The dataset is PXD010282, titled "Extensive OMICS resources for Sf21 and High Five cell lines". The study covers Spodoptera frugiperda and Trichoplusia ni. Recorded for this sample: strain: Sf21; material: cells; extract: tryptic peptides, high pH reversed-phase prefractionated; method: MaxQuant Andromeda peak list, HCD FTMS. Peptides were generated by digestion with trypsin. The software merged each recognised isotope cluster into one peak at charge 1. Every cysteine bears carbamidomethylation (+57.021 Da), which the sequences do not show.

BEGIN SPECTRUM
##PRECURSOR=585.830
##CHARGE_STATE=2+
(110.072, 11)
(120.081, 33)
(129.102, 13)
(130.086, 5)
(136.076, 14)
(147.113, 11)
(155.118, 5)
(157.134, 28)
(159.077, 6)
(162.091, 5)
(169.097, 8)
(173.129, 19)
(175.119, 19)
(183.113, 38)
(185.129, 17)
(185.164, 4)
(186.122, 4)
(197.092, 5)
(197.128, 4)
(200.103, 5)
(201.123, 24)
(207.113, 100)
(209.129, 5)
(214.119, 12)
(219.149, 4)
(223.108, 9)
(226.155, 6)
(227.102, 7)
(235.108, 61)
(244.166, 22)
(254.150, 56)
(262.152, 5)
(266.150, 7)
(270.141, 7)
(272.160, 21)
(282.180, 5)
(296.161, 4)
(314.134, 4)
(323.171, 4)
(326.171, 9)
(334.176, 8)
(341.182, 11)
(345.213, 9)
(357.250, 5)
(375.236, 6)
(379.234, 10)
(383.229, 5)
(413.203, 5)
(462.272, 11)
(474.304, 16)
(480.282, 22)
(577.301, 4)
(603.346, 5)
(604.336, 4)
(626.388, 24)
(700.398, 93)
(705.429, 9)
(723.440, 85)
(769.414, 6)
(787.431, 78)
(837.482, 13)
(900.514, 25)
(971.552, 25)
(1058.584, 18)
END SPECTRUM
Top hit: SFVNPPALTPK, 0.99
Explained intensity: 40%; Bond coverage: 7 of 10; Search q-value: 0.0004; Order taken from the database: S1-F2, P6-L8
What each peak is:
ion	m/z
immonium F	120.081
y1-H2O	129.102
y1-NH3	130.086
y1	147.113
a2	207.113
y2-H2O	226.155
b2	235.108
y2	244.166
internal PPA	266.150
internal PAL	282.180
b3	334.176
y3	345.213
internal PPAL	379.234
internal PALT	383.229
internal PPALT	480.282
y6	626.388
y7-H2O	705.429
y7	723.440
y8	837.482